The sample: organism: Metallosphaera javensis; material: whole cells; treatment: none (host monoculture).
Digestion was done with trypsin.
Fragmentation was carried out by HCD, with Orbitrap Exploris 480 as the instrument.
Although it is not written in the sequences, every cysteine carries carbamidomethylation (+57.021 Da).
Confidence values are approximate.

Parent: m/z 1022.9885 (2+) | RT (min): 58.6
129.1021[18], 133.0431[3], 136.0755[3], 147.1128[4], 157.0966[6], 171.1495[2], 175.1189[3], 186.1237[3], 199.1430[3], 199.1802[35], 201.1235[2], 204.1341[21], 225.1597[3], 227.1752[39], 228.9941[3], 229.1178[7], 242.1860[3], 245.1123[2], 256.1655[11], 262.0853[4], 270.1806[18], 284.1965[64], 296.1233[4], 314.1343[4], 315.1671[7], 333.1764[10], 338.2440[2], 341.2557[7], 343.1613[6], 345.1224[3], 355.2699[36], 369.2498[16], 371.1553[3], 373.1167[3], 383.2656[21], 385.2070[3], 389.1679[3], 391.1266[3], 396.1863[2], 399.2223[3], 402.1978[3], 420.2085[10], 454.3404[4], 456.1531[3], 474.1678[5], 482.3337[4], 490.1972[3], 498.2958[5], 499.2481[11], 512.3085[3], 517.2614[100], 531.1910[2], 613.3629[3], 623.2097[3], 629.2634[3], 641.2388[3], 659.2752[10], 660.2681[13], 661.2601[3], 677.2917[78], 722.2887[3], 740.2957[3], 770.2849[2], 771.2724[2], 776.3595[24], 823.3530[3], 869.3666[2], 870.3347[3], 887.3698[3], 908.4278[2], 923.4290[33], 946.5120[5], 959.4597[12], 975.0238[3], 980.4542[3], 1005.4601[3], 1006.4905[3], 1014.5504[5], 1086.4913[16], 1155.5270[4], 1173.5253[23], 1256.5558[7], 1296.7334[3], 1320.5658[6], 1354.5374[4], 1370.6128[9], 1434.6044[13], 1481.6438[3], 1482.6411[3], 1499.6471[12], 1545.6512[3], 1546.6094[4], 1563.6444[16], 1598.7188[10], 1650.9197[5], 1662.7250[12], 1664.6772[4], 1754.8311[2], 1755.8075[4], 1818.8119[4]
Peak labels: 147.1128 y1 +K, 204.1341 y2 +G, 333.1764 y3 +E, 420.2085 y4 +S, 517.2614 y5 +P, 677.2917 y6 +C, 776.3595 y7 +V, 923.4290 y8 +F, 1086.4913 y9 +Y, 1173.5253 y10 +S, 1320.5658 y11 +M[Oxidation], 1434.6044 y12 +N, 1563.6444 y13 +E, 1662.7250 y14 +V, 1818.8119 y16 +GV, 227.1752 b2 +IL, 284.1965 b3 +G, 383.2656 b4 +V, 482.3337 b5 +V, 129.1021 y1-H2O, 186.1237 y2-H2O, 315.1671 y3-H2O, 402.1978 y4-H2O, 499.2481 y5-H2O, 659.2752 y6-H2O, 660.2681 y6-NH3, 1256.5558 y11-CH4SO, 1370.6128 y12-CH4SO, 1499.6471 y13-CH4SO, 1546.6094 y13-NH3, 1598.7188 y14-CH4SO, 823.3530 y14-NH3^2, 199.1802 a2, 355.2699 a4, 454.3404 a5, 157.0966 int. GV, 171.1495 int. VV-CO, 199.1430 int. VV, 201.1235 int. VE-CO, 229.1178 int. VE, 256.1655 int. GVV, 262.0853 int. NM[Oxidation], 270.1806 int. LGV, 296.1233 int. PSE-H2O, 314.1343 int. PSE, 343.1613 int. VEN, 345.1224 int. CPS, 369.2498 int. LGVV, 371.1553 int. PSEG, 373.1167 int. ENM[Oxidation]-H2O, 385.2070 int. GVVE, 391.1266 int. ENM[Oxidation], 474.1678 int. CPSE, 490.1972 int. VENM[Oxidation], 133.0431 Imm-C(cam), 136.0755 Imm-Y
Candidate: ILGVVENM[Oxidation]SYFVCPSEGK (near certain, 99%)
Mods: oxidation on M8; Share of listed intensity explained: 84%; Backbone bonds with an ion: 16 of 17; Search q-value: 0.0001